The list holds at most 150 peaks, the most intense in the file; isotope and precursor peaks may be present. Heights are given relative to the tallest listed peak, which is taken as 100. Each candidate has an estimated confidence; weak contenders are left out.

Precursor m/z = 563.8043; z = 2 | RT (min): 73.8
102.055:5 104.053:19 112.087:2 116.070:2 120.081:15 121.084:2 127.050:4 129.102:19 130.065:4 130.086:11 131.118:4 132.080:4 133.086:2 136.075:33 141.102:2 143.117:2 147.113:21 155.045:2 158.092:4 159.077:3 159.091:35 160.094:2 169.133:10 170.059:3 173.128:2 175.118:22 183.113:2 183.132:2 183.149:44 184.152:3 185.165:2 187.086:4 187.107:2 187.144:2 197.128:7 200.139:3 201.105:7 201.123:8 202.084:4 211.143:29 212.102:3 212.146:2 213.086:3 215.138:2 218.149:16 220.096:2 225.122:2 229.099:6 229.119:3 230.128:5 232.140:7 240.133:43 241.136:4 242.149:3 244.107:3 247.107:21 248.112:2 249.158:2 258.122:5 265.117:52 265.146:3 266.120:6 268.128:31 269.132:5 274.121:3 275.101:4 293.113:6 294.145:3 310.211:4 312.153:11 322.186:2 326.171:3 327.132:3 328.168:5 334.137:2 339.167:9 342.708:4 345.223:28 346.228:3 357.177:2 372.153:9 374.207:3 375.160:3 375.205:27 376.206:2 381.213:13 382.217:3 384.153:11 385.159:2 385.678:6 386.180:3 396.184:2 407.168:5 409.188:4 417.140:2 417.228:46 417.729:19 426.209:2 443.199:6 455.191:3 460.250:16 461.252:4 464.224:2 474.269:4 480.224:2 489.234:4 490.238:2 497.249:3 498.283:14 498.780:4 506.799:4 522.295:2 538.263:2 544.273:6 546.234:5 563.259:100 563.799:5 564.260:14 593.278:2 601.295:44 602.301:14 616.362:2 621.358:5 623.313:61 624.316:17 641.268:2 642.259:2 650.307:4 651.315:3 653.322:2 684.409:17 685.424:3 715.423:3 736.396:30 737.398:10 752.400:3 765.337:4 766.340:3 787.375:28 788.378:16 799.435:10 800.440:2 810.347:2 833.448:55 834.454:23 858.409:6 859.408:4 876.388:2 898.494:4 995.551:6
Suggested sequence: MPVDPIVPMK (90%)
Modified residues: none
Formula: C51H87N11O13S2
Precursor mass error: +1.3 ppm
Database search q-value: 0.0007
Protein match: Uncharacterized protein (AXG93_879s1030, A0A176WTN7)
Residues: 240-249
Fragment ions: 104.053 (imm. M), 129.102 (y1-H2O), 130.086 (y1-NH3), 147.113 (y1), 201.105 (a2), 229.099 (b2), 328.168 (b3), 342.708 (y6²⁺), 375.205 (y3), 376.206 (y3 isotope), 443.199 (b4), 474.269 (y4), 498.283 (y9²⁺), 498.780 (y9²⁺ isotope), 563.799 (prec²⁺), 653.322 (b6), 684.409 (y6), 752.400 (b7), 799.435 (y7), 800.440 (y7 isotope), 898.494 (y8), 995.551 (y9)

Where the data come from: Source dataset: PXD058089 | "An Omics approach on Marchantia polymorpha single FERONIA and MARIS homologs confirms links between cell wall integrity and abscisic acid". Sample species: Marchantia polymorpha. Recorded for this sample: run type: fraction series; material: thallus with rhizoids; pooled conditions: Tak-1, Tak-2, Mpfer-1, Mpmri-1; extract: strong cation exchange fractionation; fraction: SCX fraction 6. The proteins had been digested by trypsin. For these measurements the instrument was Q Exactive Plus and fragmentation was done by HCD.